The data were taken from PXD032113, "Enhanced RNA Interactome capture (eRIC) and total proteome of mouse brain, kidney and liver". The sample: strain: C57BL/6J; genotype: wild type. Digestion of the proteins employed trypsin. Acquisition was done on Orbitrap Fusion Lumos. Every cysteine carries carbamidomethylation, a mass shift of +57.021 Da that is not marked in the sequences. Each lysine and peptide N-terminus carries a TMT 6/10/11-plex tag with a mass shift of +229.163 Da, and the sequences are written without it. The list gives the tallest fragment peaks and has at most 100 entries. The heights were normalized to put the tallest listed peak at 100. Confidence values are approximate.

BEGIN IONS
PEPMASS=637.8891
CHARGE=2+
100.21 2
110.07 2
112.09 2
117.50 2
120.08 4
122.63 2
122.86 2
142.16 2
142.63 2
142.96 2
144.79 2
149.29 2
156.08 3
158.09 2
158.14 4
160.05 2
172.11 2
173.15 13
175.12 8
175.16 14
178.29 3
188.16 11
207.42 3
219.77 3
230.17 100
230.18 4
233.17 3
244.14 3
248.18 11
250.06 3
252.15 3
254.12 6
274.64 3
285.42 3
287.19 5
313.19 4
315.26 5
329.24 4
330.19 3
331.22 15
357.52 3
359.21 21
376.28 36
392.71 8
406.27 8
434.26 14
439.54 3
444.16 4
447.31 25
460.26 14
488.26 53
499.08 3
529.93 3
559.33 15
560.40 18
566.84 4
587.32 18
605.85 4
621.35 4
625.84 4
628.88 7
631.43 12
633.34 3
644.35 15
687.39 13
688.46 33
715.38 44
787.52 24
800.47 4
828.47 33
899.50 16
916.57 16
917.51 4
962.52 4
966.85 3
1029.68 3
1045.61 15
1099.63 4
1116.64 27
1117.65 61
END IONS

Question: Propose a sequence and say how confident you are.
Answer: EEVGALAK (prob. 99%)

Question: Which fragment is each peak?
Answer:
230.17,tag ion
313.19,internal GALA
331.22,a1+
359.21,b1+
376.28,y1+
447.31,y2+
460.26,a2+
488.26,b2+
559.33,a3+
560.40,y3+
587.32,b3+
628.88,p-H2O++
631.43,y4+
644.35,b4+
687.39,a5+
688.46,y5+
715.38,b5+
787.52,y6+
800.47,a6+
828.47,b6+
899.50,b7+
916.57,y7+

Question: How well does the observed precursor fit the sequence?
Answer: From the calculated m/z, 637.8896, an error of -0.9 ppm follows.